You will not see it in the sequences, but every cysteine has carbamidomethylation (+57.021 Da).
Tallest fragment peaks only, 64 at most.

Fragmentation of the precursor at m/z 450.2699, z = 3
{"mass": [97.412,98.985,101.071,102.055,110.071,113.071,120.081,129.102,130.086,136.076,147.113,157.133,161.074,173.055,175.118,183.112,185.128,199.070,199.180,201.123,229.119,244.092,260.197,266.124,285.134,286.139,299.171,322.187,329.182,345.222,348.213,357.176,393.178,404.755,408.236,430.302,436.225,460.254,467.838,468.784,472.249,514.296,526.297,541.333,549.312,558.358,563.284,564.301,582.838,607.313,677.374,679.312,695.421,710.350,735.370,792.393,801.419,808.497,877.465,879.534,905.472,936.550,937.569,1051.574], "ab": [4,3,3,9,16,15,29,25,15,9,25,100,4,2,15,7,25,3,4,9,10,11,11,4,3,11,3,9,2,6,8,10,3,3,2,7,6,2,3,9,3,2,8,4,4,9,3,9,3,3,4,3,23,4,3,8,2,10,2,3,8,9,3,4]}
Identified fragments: 147.11 [y1 +K], 260.20 [y2 +L], 430.30 [y4 +GI], 558.36 [y5 +Q], 695.42 [y6 +H], 348.21 [y6++], 808.50 [y7 +I], 404.76 [y7++], 879.53 [y8 +A], 936.55 [y9 +G], 468.78 [y9++], 526.30 [y10++ +N(+0.98)], 582.84 [y11++ +L], 185.13 [b2 +AI], 460.25 [b9++], 129.10 [y1-H2O], 130.09 [y1-NH3], 541.33 [y5-NH3], 157.13 [a2], 173.06 [int(N(+0.98)G)], 201.12 [int(LN(+0.98)-CO)], 229.12 [int(LN(+0.98))], 244.09 [int(N(+0.98)GA)], 266.12 [int(HQ)], 286.14 [int(LN(+0.98)G)], 299.17 [int(QGI)], 322.19 [int(AIH)], 357.18 [int(LN(+0.98)GA)], 436.23 [int(IHQG)], 101.07 [Imm-Q], 110.07 [Imm-H], 937.57 [y9 isotope]
Leading candidate: AILN(+0.98)GAIHQGILK, very high, 99%
Mods: deamidation on N4
Molecular formula: C61H105N17O17
Precursor mass error: +0.3 ppm
Cleavages seen: 10 of 12

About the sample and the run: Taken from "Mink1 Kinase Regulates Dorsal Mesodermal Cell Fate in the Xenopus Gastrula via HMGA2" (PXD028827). The sample was obtained from Xenopus tropicalis. Sample conditions: material: whole embryo lysate, soluble fraction; genotype: wild type; treatment: uninjected control; time: stage 10. Tandem mass spectra were obtained on LTQ Orbitrap Elite.